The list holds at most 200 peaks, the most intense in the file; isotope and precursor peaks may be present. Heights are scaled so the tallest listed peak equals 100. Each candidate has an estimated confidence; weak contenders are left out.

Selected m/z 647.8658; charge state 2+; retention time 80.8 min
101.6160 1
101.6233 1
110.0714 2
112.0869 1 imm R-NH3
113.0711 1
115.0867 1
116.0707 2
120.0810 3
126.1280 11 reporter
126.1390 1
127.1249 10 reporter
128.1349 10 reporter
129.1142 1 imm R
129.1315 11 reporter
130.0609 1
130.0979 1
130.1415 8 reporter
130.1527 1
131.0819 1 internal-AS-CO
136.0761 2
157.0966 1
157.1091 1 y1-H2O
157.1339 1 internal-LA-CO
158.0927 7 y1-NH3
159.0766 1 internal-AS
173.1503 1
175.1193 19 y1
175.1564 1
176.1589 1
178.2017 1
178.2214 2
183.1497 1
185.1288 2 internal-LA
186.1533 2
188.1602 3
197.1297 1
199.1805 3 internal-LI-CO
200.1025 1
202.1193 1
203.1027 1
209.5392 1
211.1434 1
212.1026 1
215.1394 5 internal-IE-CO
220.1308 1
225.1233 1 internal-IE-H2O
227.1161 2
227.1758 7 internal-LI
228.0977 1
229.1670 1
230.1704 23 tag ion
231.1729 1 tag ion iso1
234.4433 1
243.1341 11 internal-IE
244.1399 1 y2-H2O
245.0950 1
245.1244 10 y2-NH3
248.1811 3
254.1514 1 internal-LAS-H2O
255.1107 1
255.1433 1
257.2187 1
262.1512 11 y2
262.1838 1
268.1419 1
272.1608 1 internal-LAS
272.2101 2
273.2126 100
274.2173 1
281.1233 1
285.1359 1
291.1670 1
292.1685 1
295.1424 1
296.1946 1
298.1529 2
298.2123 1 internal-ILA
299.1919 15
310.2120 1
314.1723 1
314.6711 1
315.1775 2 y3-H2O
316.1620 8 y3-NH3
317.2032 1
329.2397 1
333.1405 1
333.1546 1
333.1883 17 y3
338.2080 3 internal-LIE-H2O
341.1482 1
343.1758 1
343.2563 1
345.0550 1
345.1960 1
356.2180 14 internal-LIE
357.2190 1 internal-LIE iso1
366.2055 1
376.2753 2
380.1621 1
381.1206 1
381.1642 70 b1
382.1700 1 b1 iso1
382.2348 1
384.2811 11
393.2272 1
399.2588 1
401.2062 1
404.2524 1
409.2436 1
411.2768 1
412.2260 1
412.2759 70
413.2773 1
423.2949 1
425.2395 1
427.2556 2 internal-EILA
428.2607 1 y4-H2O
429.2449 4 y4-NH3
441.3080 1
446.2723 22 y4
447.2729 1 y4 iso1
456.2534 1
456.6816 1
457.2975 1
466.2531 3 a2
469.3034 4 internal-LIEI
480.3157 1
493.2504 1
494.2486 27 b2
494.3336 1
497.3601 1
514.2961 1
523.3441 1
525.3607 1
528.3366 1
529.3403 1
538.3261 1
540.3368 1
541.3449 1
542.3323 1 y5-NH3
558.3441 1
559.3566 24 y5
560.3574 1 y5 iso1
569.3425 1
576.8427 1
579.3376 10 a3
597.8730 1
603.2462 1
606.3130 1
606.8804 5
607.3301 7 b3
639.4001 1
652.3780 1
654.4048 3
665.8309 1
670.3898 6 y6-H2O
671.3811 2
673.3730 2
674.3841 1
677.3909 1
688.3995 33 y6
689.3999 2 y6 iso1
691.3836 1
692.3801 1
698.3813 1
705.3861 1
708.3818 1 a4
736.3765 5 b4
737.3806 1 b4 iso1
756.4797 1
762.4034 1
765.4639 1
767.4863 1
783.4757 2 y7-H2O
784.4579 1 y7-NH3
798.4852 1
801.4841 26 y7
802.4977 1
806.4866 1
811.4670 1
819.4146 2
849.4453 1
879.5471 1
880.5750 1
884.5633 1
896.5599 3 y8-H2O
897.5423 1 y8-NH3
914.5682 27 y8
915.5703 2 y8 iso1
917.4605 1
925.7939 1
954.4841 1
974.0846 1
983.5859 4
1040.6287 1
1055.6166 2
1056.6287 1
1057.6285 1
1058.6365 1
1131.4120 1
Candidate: (+229.16)-C(+47.98)LIEILASR
Est. probability: 0.90
PTMs: a TMT 6/10/11-plex tag on the N-terminus and trioxidation on C1; Monoisotopic mass: 1293.7165 Da; Mass error: +0.4 ppm; Explained intensity: 61%; Backbone bonds with an ion: 8 of 8; Order taken from the database: none

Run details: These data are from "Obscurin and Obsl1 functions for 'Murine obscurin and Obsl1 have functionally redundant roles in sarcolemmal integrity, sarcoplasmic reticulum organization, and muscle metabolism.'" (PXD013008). The sample derives from Mus musculus. The peptides come from proteins digested with trypsin. Acquisition: HCD on LTQ Orbitrap Elite.